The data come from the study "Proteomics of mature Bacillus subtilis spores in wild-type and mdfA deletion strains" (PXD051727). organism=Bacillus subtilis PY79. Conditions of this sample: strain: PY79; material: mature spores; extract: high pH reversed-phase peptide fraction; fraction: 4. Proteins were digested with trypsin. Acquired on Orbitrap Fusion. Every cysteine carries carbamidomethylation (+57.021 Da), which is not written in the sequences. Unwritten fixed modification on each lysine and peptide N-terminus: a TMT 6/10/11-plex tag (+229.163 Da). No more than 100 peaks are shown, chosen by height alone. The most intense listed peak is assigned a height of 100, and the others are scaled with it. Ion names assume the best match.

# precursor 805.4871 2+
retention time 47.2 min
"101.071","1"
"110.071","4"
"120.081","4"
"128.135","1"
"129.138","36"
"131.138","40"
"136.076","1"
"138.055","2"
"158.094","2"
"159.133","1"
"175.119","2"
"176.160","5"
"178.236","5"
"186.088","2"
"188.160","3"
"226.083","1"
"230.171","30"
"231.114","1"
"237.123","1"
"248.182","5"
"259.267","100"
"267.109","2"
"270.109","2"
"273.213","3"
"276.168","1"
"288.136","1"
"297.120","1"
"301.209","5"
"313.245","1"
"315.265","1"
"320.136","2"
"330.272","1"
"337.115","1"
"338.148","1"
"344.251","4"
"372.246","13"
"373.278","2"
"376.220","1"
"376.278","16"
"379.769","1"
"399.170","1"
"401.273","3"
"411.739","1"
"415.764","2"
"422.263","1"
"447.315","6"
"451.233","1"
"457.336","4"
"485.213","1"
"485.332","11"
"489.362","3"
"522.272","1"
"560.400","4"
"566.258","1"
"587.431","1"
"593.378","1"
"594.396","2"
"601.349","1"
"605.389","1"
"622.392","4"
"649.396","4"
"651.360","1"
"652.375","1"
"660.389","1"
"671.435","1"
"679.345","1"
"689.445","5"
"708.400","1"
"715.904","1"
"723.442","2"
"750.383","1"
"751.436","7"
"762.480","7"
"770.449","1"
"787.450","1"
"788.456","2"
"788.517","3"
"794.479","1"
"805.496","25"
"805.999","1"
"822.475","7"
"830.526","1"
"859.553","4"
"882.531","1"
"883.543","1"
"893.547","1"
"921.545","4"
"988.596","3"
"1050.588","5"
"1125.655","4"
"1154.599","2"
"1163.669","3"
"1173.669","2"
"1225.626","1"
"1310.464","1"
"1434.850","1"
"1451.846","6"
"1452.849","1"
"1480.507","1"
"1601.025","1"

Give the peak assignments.
110.071 immonium H
128.135 tag reporter
129.138 tag reporter
131.138 tag reporter
230.171 intact tag
273.213 a1
301.209 b1
320.136 int(HEA-H2O)
338.148 int(HEA)
344.251 a2
372.246 b2
376.220 b5^2+
376.278 y1
411.739 b6^2+
447.315 y2
451.233 int(AIHE)
457.336 a3
485.332 b3
560.400 y3
594.396 a4
622.392 b4
671.435 y4-H2O
689.445 y4
723.442 a5
751.436 b5
788.517 y5
794.479 a6
805.496 precursor^2+
805.999 precursor^2+ iso1
822.475 b6
859.553 y6
893.547 a7
921.545 b7
988.596 y7
1050.588 b8
1125.655 y8
1163.669 b9

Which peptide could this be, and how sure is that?
1. AAIHEAVEIAK [confident]